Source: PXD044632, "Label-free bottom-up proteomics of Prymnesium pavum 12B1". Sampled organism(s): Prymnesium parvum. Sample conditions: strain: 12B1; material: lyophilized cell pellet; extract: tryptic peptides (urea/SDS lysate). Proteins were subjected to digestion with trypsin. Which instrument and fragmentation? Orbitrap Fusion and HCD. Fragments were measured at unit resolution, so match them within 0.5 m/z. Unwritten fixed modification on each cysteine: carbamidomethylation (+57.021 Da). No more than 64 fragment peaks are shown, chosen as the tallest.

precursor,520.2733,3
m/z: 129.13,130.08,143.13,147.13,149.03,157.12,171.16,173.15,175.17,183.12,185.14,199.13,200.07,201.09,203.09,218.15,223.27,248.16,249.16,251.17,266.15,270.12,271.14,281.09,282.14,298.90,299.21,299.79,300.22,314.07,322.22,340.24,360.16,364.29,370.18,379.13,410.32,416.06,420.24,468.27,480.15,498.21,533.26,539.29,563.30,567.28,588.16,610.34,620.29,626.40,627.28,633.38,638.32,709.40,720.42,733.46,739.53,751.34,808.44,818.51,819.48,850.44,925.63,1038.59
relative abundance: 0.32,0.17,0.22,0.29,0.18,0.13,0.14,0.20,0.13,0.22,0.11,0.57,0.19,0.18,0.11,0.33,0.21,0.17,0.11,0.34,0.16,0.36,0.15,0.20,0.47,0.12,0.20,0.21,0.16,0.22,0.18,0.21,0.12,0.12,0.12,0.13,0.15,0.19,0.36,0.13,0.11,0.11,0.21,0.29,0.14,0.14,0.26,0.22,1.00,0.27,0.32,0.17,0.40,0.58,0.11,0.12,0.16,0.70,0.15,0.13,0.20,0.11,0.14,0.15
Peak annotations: 147.13 -> y1+, 218.15 -> y2+, 420.24 -> y4+, 533.26 -> y5+, 620.29 -> y6+, 751.34 -> y7+, 850.44 -> y8+, 282.14 -> b3+, 468.27 -> b5+, 539.29 -> b6+, 638.32 -> b7+, 709.40 -> b8+, 808.44 -> b9+, 129.13 -> y1-H2O+, 610.34 -> a7+
Sequence: APIEGAVAVMSLSDAK
Estimated confidence: 0.99
Elemental formula: C67H115N17O23S; Mass error: -5.9 ppm; Intensity explained: 38%; Cleavages seen: 11 of 15; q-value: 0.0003; Protein: 4-hydroxy-3-methylbut-2-en-1-yl diphosphate synthase (ferredoxin), chloroplastic (AB1Y20_000361, A0AB34K8B9); Residues: 485-500; Protein's organism: Prymnesium parvum; Observed mass: 1557.798 Da; Residues whose order the peaks leave open: A1-I3, E4-G5, S13-D14